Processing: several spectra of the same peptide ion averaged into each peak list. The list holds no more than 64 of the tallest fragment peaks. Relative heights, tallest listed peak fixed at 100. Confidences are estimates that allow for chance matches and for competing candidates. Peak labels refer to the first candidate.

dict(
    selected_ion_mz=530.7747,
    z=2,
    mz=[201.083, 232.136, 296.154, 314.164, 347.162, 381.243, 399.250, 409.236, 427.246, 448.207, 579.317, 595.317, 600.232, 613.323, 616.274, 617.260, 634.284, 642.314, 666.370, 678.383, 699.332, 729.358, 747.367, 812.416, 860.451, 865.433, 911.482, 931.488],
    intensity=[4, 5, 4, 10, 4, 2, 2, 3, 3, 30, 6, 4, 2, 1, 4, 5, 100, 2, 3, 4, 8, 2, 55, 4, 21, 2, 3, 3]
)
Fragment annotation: 232.136 is y2, 347.162 is y3, 448.207 is y4, 634.284 is y5, 747.367 is y6, 860.451 is y7, 931.488 is y8, 201.083 is b2, 314.164 is b3, 427.246 is b4, 613.323 is b5, 616.274 is y5-H2O, 617.260 is y5-NH3, 729.358 is y6-H2O, 296.154 is b3-H2O, 409.236 is b4-H2O, 595.317 is b5-H2O, 399.250 is a4
ID: EALLWTDGR
Match confidence: secure, 99%
Not ruled out: none close
PTMs: none
Calculated mass: 1059.5349 Da
Bonds covered: 7 of 8

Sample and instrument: The analysed material came from Zea mays. The fragments were produced by CID.